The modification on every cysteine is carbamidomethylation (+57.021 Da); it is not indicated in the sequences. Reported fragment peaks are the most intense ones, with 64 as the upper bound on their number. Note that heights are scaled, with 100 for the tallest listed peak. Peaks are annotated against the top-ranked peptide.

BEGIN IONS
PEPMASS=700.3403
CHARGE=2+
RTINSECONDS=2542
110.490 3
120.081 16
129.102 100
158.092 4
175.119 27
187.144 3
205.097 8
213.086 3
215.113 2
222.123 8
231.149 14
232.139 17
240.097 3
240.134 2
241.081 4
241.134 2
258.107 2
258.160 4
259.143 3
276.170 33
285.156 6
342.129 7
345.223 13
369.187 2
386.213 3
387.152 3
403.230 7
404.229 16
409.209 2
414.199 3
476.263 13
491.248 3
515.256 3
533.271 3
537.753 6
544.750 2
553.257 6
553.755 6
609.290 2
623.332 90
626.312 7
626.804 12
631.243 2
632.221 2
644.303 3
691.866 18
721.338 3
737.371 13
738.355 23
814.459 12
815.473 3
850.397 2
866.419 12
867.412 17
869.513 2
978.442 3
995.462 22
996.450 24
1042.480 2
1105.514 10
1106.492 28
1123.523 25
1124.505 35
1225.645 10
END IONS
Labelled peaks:
175.119 y1 +R
232.139 y2 +G
345.223 y3 +L
476.263 y4 +M
623.332 y5 +F
737.371 y6 +N
369.187 y6++
866.419 y7 +E
995.462 y8 +E
1123.523 y9 +Q
626.312 y10++ +K
276.170 b2 +FK
404.229 b3 +Q
533.271 b4 +E
158.092 y1-NH3
215.113 y2-NH3
978.442 y8-NH3
1105.514 y9-H2O
1106.492 y9-NH3
553.257 y9-H2O++
553.755 y9-NH3++
258.160 b2-H2O
259.143 b2-NH3
386.213 b3-H2O
515.256 b4-H2O
644.303 b5-H2O
240.097 int QE-H2O
258.107 int QE
387.152 int QEE
120.081 imm. F
Peptide call: FKQEENFMLGR selected as M+1
Assignment confidence: good, 85%
Molecular formula: C62H95N17O18S
Calculated mass: 1397.6762 Da
Share of listed intensity explained: 52%
Protein match: Beta-galactosidase-1-like protein 3 (GLB1L3, Q8NCI6)
Position in protein: 33-43
Protein's organism: Homo sapiens

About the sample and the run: Taxon: Homo sapiens. Enzymatic digestion was performed using trypsin. Peptide fragmentation: HCD.